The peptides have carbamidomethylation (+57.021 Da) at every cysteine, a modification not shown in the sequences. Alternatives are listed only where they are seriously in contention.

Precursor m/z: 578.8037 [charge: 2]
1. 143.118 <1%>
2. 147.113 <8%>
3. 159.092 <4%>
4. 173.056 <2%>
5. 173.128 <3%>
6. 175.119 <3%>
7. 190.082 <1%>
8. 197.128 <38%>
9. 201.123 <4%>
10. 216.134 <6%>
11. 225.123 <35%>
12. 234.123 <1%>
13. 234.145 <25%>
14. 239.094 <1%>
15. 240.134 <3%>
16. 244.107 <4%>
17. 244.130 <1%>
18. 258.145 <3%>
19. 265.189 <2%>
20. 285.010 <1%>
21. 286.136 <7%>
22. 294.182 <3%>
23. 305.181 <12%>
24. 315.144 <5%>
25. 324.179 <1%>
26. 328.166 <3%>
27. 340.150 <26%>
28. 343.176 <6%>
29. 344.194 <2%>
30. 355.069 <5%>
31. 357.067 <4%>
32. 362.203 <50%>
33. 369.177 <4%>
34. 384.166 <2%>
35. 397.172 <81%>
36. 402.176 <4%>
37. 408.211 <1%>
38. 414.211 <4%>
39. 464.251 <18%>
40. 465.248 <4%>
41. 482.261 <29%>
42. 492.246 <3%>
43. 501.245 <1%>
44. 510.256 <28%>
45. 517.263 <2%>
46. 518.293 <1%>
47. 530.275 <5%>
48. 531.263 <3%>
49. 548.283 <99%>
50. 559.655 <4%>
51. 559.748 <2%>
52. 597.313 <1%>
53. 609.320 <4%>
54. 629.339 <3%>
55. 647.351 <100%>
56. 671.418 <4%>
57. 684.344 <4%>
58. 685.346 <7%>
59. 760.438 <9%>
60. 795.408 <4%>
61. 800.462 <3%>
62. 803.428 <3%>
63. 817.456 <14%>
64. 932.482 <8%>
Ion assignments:
- y_1, 147.113
- y_2, 234.145
- y_3, 305.181
- y_4, 362.203
- y_5, 548.283
- y_6, 647.351
- y_6(2+), 324.179
- y_7, 760.438
- y_8, 817.456
- y_9, 932.482
- b_2, 225.123
- b_3, 340.150
- b_4, 397.172
- b_5, 510.256
- b_6, 609.320
- b_7, 795.408
- y_2-18, 216.134
- y_4-18, 344.194
- y_5-18, 530.275
- y_6-18, 629.339
- b_5-18, 492.246
- a_2, 197.128
- a_4, 369.177
- a_5, 482.261
- internal DG, 173.056
- internal WG, 244.107
- internal WGA, 315.144
- internal VWG, 343.176
- internal WGAS, 402.176
- internal VWGA, 414.211
- W immonium, 159.092
ID: (-17.03)-QLDGLVWGASK 0.99
Modifications: cyclisation to pyroglutamate on the N-terminus
Molecular formula: C53H81N13O16
Monoisotopic mass: 1155.5924 Da
From protein: Elongation factor 1-delta (EEF1D, P29692)
Location: 222-232

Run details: Organism of origin: Homo sapiens. Conditions of this sample: strain: NB4; material: cells; medium: RPMI-1640; method: label-free nanoLC-MS/MS, Q Exactive, Top10 HCD. Fragmentation by HCD.